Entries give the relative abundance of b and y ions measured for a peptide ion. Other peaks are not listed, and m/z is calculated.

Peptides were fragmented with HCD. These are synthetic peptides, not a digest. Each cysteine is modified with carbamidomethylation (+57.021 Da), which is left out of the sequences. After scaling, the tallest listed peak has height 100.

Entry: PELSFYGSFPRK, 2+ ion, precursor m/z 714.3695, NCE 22
147.113 (5%) = y1
227.103 (100%) = b2
340.187 (72%) = b3
400.267 (35%) = y3
427.219 (29%) = b4
547.335 (11%) = y4
574.287 (26%) = b5
601.322 (92%) = y10 2+
634.367 (18%) = y5
641.317 (19%) = b11 2+
665.843 (20%) = y11 2+
691.389 (93%) = y6
737.350 (33%) = b6
854.452 (90%) = y7
1001.520 (46%) = y8
1028.472 (4%) = b9
1088.552 (65%) = y9
1201.636 (57%) = y10
1330.679 (18%) = y11

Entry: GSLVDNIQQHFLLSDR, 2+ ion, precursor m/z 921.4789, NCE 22
175.119 (48%) = y1
258.145 (23%) = b3
290.146 (13%) = y2
357.213 (17%) = b4
377.178 (69%) = y3
472.240 (12%) = b5
490.262 (48%) = y4
586.283 (6%) = b6
603.346 (42%) = y5
685.862 (100%) = y11 2+
699.367 (27%) = b7
743.376 (42%) = y12 2+
750.414 (44%) = y6
792.910 (21%) = y13 2+
827.426 (8%) = b8
849.452 (12%) = y14 2+
887.473 (54%) = y7
892.968 (13%) = y15 2+
955.484 (15%) = b9
1015.532 (40%) = y8
1092.543 (25%) = b10
1143.591 (62%) = y9
1239.612 (21%) = b11
1256.675 (12%) = y10
1352.696 (19%) = b12
1370.718 (15%) = y11
1465.780 (29%) = b13
1485.745 (27%) = y12
1667.839 (12%) = b15

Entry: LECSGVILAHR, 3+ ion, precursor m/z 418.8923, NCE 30
156.593 (1%) = y2 2+
175.119 (28%) = y1
192.111 (2%) = y3 2+
243.134 (19%) = b2
248.653 (10%) = y4 2+
305.195 (8%) = y5 2+
312.178 (20%) = y2
383.215 (73%) = y3
403.165 (5%) = b3
426.756 (8%) = y8 2+
496.299 (100%) = y4
506.771 (12%) = y9 2+
547.218 (9%) = b5
571.293 (1%) = y10 2+
609.383 (75%) = y5
646.286 (12%) = b6
708.452 (9%) = y6
759.371 (4%) = b7
765.473 (33%) = y7
852.505 (25%) = y8

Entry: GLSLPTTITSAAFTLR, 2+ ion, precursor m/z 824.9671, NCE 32
171.113 (14%) = b2
175.119 (3%) = y1
258.145 (30%) = b3
288.203 (1%) = y2
371.229 (1%) = b4
389.251 (3%) = y3
536.319 (3%) = y4
607.356 (5%) = y5
639.856 (12%) = y12 2+
678.393 (6%) = y6
696.398 (2%) = y13 2+
765.425 (13%) = y7
866.473 (34%) = y8
979.557 (15%) = y9
1080.605 (16%) = y10
1181.652 (12%) = y11
1260.683 (5%) = b13
1278.705 (100%) = y12
1391.789 (1%) = y13
1478.821 (2%) = y14

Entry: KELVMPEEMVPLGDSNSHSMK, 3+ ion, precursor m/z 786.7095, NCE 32
147.113 (5%) = y1
258.145 (5%) = b2
365.185 (6%) = y3
371.229 (3%) = b3
470.297 (8%) = b4
478.742 (5%) = b8 2+
481.703 (4%) = y9 2+
502.244 (6%) = y4
538.245 (5%) = y10 2+
544.262 (2%) = b9 2+
586.772 (46%) = y11 2+
589.276 (5%) = y5
601.338 (29%) = b5
636.306 (3%) = y12 2+
703.319 (3%) = y6
790.351 (17%) = y7
827.433 (14%) = b7
905.378 (6%) = y8
956.476 (55%) = b8
962.400 (44%) = y9
1075.484 (21%) = y10
1087.516 (49%) = b9
1172.536 (100%) = y11
1186.585 (21%) = b10
1271.605 (4%) = y12

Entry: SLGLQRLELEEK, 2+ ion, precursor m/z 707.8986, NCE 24
147.113 (39%) = y1
201.123 (7%) = b2
258.145 (37%) = b3
276.155 (73%) = y2
405.198 (8%) = y3
518.282 (29%) = y4
607.841 (25%) = y10 2+
634.846 (8%) = b11 2+
664.383 (24%) = y11 2+
897.515 (42%) = b8
916.510 (9%) = y7
1010.599 (29%) = b9
1139.642 (100%) = b10
1214.674 (6%) = y10
1268.684 (52%) = b11

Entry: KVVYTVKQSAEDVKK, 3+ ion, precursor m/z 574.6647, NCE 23
147.113 (24%) = y1
228.171 (22%) = b2
275.208 (7%) = y2
327.239 (11%) = b3
374.276 (29%) = y3
452.740 (22%) = y8 2+
473.790 (13%) = b8 2+
489.303 (4%) = y4
490.302 (4%) = b4
516.788 (11%) = y9 2+
517.306 (9%) = b9 2+
566.322 (7%) = y10 2+
591.350 (7%) = b5
616.846 (11%) = y11 2+
617.346 (9%) = b11 2+
618.346 (4%) = y5
674.859 (42%) = b12 2+
689.383 (9%) = y6
690.419 (18%) = b6
698.378 (31%) = y12 2+
724.393 (11%) = b13 2+
747.912 (87%) = y13 2+
776.415 (20%) = y7
788.441 (24%) = b14 2+
797.446 (100%) = y14 2+
818.513 (11%) = b7
904.473 (11%) = y8

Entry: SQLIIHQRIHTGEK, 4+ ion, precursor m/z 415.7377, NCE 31
147.113 (29%) = y1
216.098 (40%) = b2
276.155 (3%) = y2
286.145 (2%) = y5 2+
329.182 (5%) = b3
333.177 (12%) = y3
369.200 (25%) = y9 3+
406.895 (21%) = y10 3+
420.738 (10%) = y7 2+
434.225 (20%) = y4
444.590 (19%) = y11 3+
482.284 (17%) = y12 3+
484.767 (31%) = y8 2+
505.279 (2%) = b13 3+
553.297 (99%) = y9 2+
571.283 (6%) = y5
609.839 (100%) = y10 2+
666.381 (28%) = y11 2+
684.367 (3%) = y6
722.923 (2%) = y12 2+
840.469 (5%) = y7
968.527 (6%) = y8

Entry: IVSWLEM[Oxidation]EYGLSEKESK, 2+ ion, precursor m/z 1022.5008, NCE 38
147.113 (12%) = y1
213.160 (100%) = b2
234.145 (46%) = y2
300.192 (58%) = b3
363.187 (29%) = y3
486.271 (9%) = b4
491.282 (88%) = y4
620.325 (25%) = y5
707.357 (91%) = y6
820.441 (26%) = y7
877.463 (57%) = y8
1040.526 (52%) = y9
1169.568 (26%) = y10